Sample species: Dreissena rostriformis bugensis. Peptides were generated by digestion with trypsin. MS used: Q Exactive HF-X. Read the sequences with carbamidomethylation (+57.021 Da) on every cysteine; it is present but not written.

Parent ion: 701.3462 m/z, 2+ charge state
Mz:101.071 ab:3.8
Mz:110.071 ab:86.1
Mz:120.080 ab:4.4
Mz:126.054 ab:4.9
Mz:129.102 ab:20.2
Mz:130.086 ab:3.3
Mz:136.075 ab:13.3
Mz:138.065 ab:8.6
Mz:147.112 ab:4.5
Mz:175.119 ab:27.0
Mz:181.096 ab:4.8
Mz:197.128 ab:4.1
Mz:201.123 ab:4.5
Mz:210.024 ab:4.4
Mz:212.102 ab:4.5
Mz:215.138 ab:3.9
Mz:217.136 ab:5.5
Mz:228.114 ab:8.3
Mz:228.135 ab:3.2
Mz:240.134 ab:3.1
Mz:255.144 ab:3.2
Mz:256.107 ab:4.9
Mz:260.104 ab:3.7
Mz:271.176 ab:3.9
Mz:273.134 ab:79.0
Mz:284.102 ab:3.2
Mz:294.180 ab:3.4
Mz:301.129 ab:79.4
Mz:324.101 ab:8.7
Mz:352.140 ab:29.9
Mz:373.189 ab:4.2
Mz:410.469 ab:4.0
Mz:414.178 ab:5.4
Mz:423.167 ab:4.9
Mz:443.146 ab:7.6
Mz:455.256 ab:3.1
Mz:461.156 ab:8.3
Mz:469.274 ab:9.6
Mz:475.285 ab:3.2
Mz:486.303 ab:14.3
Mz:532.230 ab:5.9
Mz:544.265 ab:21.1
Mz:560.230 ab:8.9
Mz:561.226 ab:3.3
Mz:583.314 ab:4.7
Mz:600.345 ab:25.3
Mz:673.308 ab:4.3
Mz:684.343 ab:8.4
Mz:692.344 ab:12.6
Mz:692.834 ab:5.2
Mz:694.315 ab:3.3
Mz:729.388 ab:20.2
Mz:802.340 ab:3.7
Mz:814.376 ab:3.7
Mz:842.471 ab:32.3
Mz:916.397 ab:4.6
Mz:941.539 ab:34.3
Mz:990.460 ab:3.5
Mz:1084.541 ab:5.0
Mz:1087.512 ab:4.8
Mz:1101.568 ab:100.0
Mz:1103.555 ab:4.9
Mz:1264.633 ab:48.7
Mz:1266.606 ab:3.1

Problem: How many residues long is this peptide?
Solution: A total of 11 residues.

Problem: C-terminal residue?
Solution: That is arginine (R).

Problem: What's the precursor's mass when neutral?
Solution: The m/z less the proton mass (1.00728), all multiplied by 2, is 1400.678 Da.

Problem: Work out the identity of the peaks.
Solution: 175.119 -> y1 +R, 486.303 -> y4 +PTI, 600.345 -> y5 +N, 729.388 -> y6 +E, 842.471 -> y7 +I, 941.539 -> y8 +V, 1101.568 -> y9 +C, 1264.633 -> y10 +Y, 301.129 -> b2 +HY, 461.156 -> b3 +C, 560.230 -> b4 +V, 673.308 -> b5 +I, 916.397 -> b7 +EN, 271.176 -> y2-NH3, 469.274 -> y4-NH3, 583.314 -> y5-NH3, 1084.541 -> y9-NH3, 443.146 -> b3-H2O, 273.134 -> a2, 532.230 -> a4, 692.344 -> precursor-H2O(2+), 692.834 -> precursor-NH3(2+), 197.128 -> int(TI-H2O), 212.102 -> int(NP), 215.138 -> int(TI), 260.104 -> int(CV), 324.101 -> int(YC), 373.189 -> int(CVI), 423.167 -> int(YCV), 110.071 -> Imm-H, 136.075 -> Imm-Y

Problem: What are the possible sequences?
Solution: HYCVIENPTIR
Conf.: 90%

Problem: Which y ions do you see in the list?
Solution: y1, y4, y5, y6, y7, y8, y9 and y10.

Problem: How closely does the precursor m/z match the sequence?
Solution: Expected m/z 701.3508; deviation -6.6 ppm.

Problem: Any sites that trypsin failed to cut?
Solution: None present.